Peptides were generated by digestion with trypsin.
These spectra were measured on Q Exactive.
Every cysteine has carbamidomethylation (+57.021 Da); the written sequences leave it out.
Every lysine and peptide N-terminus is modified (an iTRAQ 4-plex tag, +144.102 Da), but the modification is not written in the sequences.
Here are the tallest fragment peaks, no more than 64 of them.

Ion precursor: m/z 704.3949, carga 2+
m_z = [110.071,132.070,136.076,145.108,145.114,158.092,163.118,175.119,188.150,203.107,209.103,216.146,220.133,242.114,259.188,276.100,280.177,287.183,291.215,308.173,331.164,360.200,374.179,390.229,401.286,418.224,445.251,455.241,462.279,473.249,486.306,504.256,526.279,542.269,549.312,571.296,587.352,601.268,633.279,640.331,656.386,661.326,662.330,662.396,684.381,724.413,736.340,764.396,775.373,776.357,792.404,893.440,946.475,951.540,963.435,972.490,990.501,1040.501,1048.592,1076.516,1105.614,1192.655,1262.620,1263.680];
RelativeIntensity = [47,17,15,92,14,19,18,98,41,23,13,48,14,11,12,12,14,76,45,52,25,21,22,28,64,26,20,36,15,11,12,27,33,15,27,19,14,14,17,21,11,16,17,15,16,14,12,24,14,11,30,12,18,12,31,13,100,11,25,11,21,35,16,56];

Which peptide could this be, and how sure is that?
#1 ASGPGGLHADLLR [0.99]

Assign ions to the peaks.
* 110.071 = immonium H
* 145.108 = tag ion
* 158.092 = y1-17
* 175.119 = y1
* 188.150 = a1
* 216.146 = b1
* 242.114 = int SGP
* 308.173 = int GLH
* 360.200 = b3
* 401.286 = y3
* 504.256 = b10^2+
* 571.296 = b6
* 587.352 = y5
* 656.386 = a7
* 684.381 = b7
* 724.413 = y6
* 951.540 = y9
* 1048.592 = y10
* 1105.614 = y11
* 1192.655 = y12

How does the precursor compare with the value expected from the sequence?
Using the theoretical m/z of 704.3949, one obtains an error of 0.0 ppm.

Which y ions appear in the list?
y1, y3, y5, y6, y9, y10, y11 and y12.

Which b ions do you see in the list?
b1, b3, b6, b7 and b10.

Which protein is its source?
Succinate-semialdehyde dehydrogenase, mitochondrial (Aldh5a1, Q8BWF0), residues 36 to 48.